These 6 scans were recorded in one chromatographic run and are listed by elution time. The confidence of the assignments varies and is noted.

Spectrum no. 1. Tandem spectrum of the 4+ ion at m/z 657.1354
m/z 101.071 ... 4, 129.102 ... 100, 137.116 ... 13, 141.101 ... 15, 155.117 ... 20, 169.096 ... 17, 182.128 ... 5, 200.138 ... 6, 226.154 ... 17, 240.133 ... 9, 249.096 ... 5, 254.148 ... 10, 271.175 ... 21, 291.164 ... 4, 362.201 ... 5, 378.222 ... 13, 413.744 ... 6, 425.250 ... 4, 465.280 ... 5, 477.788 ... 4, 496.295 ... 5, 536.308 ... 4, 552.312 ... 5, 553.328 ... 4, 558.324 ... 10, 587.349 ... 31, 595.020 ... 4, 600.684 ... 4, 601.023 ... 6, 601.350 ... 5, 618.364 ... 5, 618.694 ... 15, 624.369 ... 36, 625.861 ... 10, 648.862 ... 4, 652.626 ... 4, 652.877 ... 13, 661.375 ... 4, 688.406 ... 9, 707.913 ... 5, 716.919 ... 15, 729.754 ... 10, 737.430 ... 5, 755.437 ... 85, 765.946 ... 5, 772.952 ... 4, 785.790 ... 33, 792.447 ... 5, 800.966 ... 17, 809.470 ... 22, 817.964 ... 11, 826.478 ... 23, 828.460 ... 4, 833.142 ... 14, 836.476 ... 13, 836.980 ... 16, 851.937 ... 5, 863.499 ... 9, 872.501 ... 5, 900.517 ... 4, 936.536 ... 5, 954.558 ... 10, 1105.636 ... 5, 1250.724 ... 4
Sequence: KAAPAPKAQKGQKAPAQKAPAPKASGK
Confidence in the match: 99%
Competing matches: n/a
Error: -4.3 ppm
Labelled peaks:
- 101.07: imm. Q
- 129.10: y1-H2O
- 141.10: internal AP-CO
- 169.10: internal AP
- 182.13: b2-H2O
- 200.14: b2
- 226.15: internal PK
- 240.13: internal AAP
- 254.15: b3-NH3
- 271.18: b3
- 291.16: y3
- 362.20: y4
- 378.22: y8 2+
- 413.74: y9 2+
- 425.25: internal PKAQ
- 465.28: internal PAPKA
- 477.79: y10 2+
- 496.30: b10 2+
- 536.31: b6
- 552.31: internal PAPKAS
- 587.35: y6
- 600.68: b18 3+
- 601.02: b18 3+ iso1
- 624.37: b19 3+
- 625.86: y13 2+
- 652.63: parent-H2O 4+
- 652.88: parent-NH3 4+
- 661.38: y14 2+
- 688.41: b14 2+
- 716.92: y15-NH3 2+
- 729.75: y22 3+
- 737.43: y8-H2O
- 755.44: y8
- 785.79: y24 3+
- 809.47: y25 3+
- 817.96: y17 2+
- 826.48: y9
- 833.14: y26 3+
- 836.48: b17 2+
- 836.98: b17 2+ iso1
- 863.50: b9
- 900.52: b18 2+
- 954.56: y10
- 1250.72: y13

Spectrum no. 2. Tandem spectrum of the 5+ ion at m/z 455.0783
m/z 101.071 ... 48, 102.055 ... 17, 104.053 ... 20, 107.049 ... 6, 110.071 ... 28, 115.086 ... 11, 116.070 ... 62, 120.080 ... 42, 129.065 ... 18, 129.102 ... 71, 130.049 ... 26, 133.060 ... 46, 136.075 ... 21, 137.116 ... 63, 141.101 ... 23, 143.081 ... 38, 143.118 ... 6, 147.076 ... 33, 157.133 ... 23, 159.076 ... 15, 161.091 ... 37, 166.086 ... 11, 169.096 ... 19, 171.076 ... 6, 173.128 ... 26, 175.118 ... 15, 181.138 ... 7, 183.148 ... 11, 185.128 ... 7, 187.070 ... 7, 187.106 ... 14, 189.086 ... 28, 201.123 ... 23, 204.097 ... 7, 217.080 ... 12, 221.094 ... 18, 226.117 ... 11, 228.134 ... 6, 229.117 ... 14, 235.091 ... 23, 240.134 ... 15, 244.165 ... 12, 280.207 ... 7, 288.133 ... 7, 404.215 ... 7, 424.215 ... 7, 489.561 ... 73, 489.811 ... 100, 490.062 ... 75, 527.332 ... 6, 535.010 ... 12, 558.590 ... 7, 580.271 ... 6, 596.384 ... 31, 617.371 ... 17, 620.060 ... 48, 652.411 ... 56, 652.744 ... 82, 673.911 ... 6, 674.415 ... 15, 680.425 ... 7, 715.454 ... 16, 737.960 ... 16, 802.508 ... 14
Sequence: STGAPAAIKKLYQVKGKKNIR
Confidence in the match: 99%
Competing matches: n/a
Error: -1.6 ppm
Labelled peaks:
- 101.07: imm. Q
- 136.08: imm. Y
- 161.09: a2
- 171.08: b2-H2O
- 175.12: y1
- 189.09: b2
- 226.12: internal GAP
- 240.13: internal APA
- 527.33: y9-NH3 2+
- 535.01: y13 3+
- 596.38: y15 3+
- 617.37: y10 2+
- 620.06: y16 3+
- 652.41: y17 3+
- 652.74: y17 3+ iso1
- 673.91: y11 2+
- 715.45: y6
- 737.96: y12 2+

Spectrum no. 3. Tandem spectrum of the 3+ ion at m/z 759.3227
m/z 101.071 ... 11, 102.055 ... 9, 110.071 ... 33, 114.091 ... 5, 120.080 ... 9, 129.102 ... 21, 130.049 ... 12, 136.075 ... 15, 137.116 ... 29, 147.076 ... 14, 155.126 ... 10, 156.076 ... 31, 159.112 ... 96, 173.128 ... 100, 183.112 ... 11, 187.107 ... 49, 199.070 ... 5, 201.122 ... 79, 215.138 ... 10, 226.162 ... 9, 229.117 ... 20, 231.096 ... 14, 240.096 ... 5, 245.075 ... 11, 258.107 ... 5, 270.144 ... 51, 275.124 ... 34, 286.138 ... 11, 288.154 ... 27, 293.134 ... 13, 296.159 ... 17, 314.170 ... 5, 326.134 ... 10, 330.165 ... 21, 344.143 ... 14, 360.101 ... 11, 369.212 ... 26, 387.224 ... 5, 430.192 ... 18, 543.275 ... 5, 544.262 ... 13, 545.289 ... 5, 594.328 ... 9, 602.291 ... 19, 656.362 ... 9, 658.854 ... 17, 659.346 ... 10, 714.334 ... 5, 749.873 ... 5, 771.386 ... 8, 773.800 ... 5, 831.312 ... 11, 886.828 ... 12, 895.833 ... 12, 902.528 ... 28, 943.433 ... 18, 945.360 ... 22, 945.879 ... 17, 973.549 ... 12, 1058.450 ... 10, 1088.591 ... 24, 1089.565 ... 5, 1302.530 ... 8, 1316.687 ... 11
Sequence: SVTVVEDDEDEDGDDLLHHH
Confidence in the match: 99%
Competing matches: n/a
Error: -2.2 ppm
Labelled peaks:
- 102.06: imm. E
- 110.07: imm. H
- 156.08: y1
- 159.11: a2
- 187.11: b2
- 270.14: b3-H2O
- 275.12: y2-H2O
- 288.15: b3
- 293.13: y2
- 326.13: internal VED-H2O
- 344.14: internal VED
- 360.10: internal EDD
- 369.21: b4-H2O
- 387.22: b4
- 430.19: y3
- 543.28: y4
- 656.36: y5
- 771.39: y6
- 773.80: y13 2+
- 831.31: y14 2+
- 886.83: y15-H2O 2+
- 895.83: y15 2+
- 943.43: y8
- 945.36: y16 2+
- 1058.45: y9
- 1302.53: y11

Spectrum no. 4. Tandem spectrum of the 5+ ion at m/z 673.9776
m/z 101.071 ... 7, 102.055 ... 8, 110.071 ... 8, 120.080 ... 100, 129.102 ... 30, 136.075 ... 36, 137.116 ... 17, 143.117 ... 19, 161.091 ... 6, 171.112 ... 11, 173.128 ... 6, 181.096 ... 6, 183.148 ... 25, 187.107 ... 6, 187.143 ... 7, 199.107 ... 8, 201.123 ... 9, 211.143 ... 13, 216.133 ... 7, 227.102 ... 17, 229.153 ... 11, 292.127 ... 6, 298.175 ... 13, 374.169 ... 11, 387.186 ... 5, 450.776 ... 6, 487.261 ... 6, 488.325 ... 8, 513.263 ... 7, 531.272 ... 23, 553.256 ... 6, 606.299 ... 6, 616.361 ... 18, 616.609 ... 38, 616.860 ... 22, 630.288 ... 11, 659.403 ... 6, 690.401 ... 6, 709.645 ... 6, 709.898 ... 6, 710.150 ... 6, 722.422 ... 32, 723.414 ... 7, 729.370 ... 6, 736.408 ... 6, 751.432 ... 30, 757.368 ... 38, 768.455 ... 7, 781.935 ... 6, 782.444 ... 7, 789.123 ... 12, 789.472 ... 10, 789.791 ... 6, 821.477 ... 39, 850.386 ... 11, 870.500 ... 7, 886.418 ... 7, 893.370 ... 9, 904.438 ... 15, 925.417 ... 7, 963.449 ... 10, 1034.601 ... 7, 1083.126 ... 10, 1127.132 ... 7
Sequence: SKESVPEFPLSPPKKKDLSLEEIQKKLEAA
Confidence in the match: 90%
Competing matches: n/a
Error: +0.7 ppm
Labelled peaks:
- 101.07: imm. Q
- 102.06: imm. E
- 120.08: imm. F
- 161.09: y2
- 173.13: internal LS-CO
- 183.15: internal PL-CO
- 187.11: internal SV
- 199.11: b2-NH3
- 201.12: internal LS
- 211.14: internal PL
- 216.13: b2
- 227.10: internal PE
- 298.18: internal PLS
- 374.17: internal PEF
- 450.78: y8 2+
- 513.26: b5-H2O
- 531.27: b5
- 659.40: y6
- 722.42: y19 3+
- 729.37: a7
- 736.41: y13 2+
- 751.43: y20 3+
- 757.37: b7
- 789.12: y21 3+
- 821.48: y22 3+
- 870.50: y23 3+
- 886.42: b8-H2O
- 904.44: b8
- 1034.60: y18 2+
- 1083.13: y19 2+

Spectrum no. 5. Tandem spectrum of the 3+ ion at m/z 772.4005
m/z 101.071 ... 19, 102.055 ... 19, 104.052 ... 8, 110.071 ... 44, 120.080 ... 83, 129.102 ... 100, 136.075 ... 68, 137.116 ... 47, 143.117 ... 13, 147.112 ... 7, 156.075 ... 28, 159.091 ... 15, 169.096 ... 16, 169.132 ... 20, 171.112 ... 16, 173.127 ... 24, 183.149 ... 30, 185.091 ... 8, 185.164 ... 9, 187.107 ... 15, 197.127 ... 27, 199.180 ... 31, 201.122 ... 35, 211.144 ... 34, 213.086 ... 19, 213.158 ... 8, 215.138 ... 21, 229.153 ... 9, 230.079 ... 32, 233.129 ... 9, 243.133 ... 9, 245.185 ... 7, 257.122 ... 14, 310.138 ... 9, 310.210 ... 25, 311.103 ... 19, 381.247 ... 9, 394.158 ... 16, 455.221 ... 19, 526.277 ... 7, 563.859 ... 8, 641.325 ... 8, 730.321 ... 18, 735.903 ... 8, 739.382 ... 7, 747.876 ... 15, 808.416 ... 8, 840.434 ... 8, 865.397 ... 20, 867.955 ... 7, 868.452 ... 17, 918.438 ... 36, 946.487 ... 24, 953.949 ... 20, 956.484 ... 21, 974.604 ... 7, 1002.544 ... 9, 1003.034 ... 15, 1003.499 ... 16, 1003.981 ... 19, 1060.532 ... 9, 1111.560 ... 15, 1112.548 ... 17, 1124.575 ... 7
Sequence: VPLVAPEDLRDDIIENAPTTH
Confidence in the match: 90%
Competing matches: n/a
Error: -0.4 ppm
Labelled peaks:
- 102.06: imm. E
- 110.07: imm. H
- 156.08: y1
- 169.13: a2
- 197.13: b2
- 257.12: y2
- 310.21: b3
- 381.25: internal PLVA
- 455.22: y4
- 747.88: y13 2+
- 865.40: y8-NH3
- 918.44: y16 2+
- 953.95: y17 2+
- 1003.50: y18 2+

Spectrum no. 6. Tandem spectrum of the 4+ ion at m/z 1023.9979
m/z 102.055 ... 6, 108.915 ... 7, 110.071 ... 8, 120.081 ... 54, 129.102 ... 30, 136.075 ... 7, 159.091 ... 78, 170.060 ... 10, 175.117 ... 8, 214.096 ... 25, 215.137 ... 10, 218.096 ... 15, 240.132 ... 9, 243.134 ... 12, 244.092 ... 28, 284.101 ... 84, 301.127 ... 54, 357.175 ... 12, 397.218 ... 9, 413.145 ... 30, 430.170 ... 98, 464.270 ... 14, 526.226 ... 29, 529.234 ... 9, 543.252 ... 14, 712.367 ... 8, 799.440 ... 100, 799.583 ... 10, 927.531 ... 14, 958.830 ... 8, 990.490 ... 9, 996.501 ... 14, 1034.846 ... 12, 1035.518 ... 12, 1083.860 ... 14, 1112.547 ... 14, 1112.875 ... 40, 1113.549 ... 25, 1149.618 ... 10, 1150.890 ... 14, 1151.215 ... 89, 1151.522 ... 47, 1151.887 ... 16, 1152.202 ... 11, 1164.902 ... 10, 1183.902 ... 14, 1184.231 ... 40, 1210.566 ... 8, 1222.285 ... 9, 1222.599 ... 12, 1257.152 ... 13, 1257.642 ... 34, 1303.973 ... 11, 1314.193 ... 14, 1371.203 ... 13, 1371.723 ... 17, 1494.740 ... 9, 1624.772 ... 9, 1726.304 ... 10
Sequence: WNEIVDSFDDMNLSESLLRGIYAYGFEKPSAIQQR picked at isotope +1
Confidence in the match: 55%
Competing matches: WNEIVDSFDDMN(deam)LSESLLRGIYAYGFEKPSAIQQR, 35%
Labelled peaks (first sequence):
- 102.06: imm. E
- 120.08: imm. F
- 136.08: imm. Y
- 159.09: imm. W
- 175.12: y1
- 215.14: internal EI-CO
- 243.13: internal EI
- 244.09: internal NE
- 284.10: b2-NH3
- 301.13: b2
- 357.18: internal NEI
- 413.15: b3-NH3
- 430.17: b3
- 464.27: y8 2+
- 526.23: b4-NH3
- 543.25: b4
- 712.37: y12 2+
- 799.44: y7
- 927.53: y8
- 1112.55: y29 3+
- 1112.88: y29 3+ iso1
- 1150.89: y30 3+
- 1183.90: y31 3+
- 1184.23: y31 3+ iso1
- 1257.15: y22 2+
- 1494.74: y13

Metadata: The sample was taken from Homo sapiens. Sample conditions: material: cell lysate; method: SILAC, Q Exactive; silac pair: MCF-10A vs MCF-7. Precursors were fragmented using HCD.